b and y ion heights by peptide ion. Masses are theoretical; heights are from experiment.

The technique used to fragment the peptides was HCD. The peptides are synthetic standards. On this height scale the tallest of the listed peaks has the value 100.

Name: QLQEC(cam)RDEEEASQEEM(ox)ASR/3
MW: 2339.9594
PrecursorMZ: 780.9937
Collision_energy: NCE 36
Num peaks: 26
175.1190 40 y1
242.1499 43 b2
262.1510 35 y2
333.1881 51 y3
370.2085 11 b3
480.2235 38 y4
499.2511 4 b4
512.7219 3 y9^2
577.2432 5 y10^2
609.2661 61 y5
641.7644 9 y11^2
659.2724 10 b10^2
738.3070 100 b12^2
738.3087 100 y6
866.3672 47 y7
921.8651 25 y15^2
953.3993 71 y8
986.3864 25 y16^2
1024.4364 46 y9
1050.4156 43 y17^2
1106.9576 9 y18^2
1153.4790 26 y10
1188.4950 11 b9
1282.5216 13 y11
1317.5376 14 b10
1388.5747 4 b11

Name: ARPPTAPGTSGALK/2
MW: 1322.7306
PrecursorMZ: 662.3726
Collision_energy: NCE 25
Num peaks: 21
147.1128 38 y1
228.1455 74 b2
260.1969 29 y2
331.2340 5 y3
388.2554 6 y4
425.2325 5 b9^2
475.2875 6 y5
497.2592 12 b11^2
523.2987 7 b5
532.7778 35 b12^2
548.8035 29 y12^2
589.3198 28 b13^2
594.3358 25 b6
730.4094 22 y8
801.4465 5 y9
849.4577 9 b9
936.4897 6 b10
993.5112 9 b11
1064.5483 51 b12
1096.5997 100 y12
1177.6324 57 b13

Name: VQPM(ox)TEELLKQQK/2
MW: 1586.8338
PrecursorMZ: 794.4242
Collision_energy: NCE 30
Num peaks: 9
147.1128 2 y1
228.1343 17 b2
403.2299 3 y3
531.3250 3 y4
680.8607 100 y11^2
757.4930 3 y6
886.5356 2 y7
1116.6259 6 y9
1360.7141 20 y11

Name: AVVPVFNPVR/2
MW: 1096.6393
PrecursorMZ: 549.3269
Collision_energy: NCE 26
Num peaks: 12
171.1128 38 b2
175.1190 1 y1
270.1812 14 b3
367.2340 1 b4
371.2401 2 y3
414.7400 100 y7^2
464.2742 26 y8^2
485.2831 3 y4
632.3515 16 y5
731.4199 5 y6
828.4727 86 y7
927.5411 6 y8

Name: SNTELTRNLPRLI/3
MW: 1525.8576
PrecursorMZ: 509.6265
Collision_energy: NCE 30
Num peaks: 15
132.1019 1 y1
202.0822 19 b2
245.1860 1 y2
249.6736 2 y4^2
303.1299 3 b3
441.2876 4 y7^2
491.8115 22 y8^2
498.3398 26 y4
548.3535 45 y9^2
611.4239 1 y5
612.8748 38 y10^2
663.3986 100 y11^2
720.4201 10 y12^2
725.4669 3 y6
916.4483 1 b8

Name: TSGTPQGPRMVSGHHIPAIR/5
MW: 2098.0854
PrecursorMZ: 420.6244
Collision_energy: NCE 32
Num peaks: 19
175.1190 18 y1
189.0870 11 b2
228.6501 9 y4^2
246.1084 4 b3
288.2030 5 y2
347.1561 11 b4
353.7216 8 y6^2
359.2401 8 y3
422.2510 3 y7^2
450.7617 1 y8^2
456.2929 100 y4
490.9419 1 y13^3
494.2778 3 y9^2
509.9490 6 y14^3
552.6352 3 y15^3
569.3770 24 y5
584.9861 10 y16^3
706.4359 12 y6
822.4072 11 b16^2

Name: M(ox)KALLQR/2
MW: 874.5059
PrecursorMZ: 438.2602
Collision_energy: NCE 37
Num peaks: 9
175.1190 32 y1
303.1775 10 y2
347.1747 9 b3
364.7425 3 y6^2
416.2616 24 y3
460.2588 4 b4
529.3456 52 y4
600.3828 100 y5
728.4777 14 y6

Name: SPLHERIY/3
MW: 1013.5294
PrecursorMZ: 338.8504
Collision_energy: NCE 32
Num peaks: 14
182.0812 13 y1
185.0921 3 b2
282.6425 2 b5^2
295.1652 4 y2
359.1876 100 y5^2
360.6930 1 b6^2
415.7296 15 y6^2
435.2350 1 b4
451.2664 23 y3
464.2560 5 y7^2
564.2776 2 b5
580.3090 79 y4
717.3679 85 y5
830.4519 31 y6

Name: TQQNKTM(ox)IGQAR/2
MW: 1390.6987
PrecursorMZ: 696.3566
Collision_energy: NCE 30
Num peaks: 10
175.1190 17 y1
230.1135 100 b2
358.1721 21 b3
431.2361 49 y4
544.3202 32 y5
581.8035 19 y10^2
792.4033 73 y7
920.4982 21 y8
1034.5411 31 y9
1162.5997 23 y10